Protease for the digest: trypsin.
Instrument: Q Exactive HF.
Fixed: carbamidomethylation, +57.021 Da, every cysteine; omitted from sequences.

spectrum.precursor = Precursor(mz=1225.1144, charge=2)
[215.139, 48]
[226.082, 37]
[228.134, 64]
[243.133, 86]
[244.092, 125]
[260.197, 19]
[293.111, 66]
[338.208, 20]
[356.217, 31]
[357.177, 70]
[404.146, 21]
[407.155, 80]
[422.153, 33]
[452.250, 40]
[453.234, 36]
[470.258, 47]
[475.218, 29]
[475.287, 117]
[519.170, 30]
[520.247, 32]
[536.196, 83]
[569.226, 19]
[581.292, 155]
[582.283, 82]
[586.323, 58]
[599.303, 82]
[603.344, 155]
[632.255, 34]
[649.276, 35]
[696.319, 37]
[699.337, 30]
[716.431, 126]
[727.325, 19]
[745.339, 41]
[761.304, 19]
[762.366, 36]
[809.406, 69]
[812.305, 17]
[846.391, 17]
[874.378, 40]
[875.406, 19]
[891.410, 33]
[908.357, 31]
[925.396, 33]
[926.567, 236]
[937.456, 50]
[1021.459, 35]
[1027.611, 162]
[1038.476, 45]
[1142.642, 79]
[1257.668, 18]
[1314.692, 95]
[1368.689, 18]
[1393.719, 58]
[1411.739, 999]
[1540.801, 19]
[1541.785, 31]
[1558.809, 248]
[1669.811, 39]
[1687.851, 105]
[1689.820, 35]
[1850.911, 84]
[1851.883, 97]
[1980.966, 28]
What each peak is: no ion series assigned
Hits: no reliable match
Neutral mass: 2448.214 Da